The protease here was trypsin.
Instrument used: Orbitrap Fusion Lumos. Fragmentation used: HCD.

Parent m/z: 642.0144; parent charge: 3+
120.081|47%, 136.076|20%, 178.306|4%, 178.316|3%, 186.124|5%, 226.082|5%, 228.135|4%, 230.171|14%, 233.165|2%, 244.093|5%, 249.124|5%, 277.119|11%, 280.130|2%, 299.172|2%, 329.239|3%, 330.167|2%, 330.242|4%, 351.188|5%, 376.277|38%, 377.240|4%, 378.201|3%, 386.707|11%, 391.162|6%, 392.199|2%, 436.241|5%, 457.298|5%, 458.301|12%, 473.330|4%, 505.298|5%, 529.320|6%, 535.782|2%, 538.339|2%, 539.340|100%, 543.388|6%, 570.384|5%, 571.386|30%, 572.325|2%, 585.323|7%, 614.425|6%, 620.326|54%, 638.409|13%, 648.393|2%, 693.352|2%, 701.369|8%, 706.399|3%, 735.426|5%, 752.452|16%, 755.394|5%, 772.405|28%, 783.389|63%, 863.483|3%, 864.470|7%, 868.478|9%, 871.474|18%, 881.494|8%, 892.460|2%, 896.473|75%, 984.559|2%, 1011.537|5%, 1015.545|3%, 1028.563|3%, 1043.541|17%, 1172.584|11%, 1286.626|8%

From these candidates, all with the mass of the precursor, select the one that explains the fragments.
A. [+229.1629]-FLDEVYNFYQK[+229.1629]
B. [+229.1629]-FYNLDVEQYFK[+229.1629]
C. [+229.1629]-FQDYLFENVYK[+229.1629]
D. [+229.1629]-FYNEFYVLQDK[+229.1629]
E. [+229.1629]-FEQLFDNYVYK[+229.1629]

[+229.1629]-FQDYLFENVYK[+229.1629] (C). Tally of matched b and y ions: 2 for A, 2 for B, 14 for C, 3 for D and 5 for E.

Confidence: 0.99
Assigned peaks:
120.081: imm(F)
136.076: imm(Y)
230.171: cleaved tag
244.093: QD internal
249.124: FE-CO internal
277.119: FE internal
376.277: y1
377.240: b1
391.162: FEN internal
505.298: b2
539.340: y2
620.326: b3
638.409: y3
701.369: y9-H2O^2
735.426: y4-NH3
752.452: y4
755.394: a4
783.389: b4
863.483: y5-H2O
864.470: y5-NH3
868.478: a5
881.494: y5
896.473: b5
1011.537: y6-NH3
1015.545: a6
1028.563: y6
1043.541: b6
1172.584: b7
1286.626: b8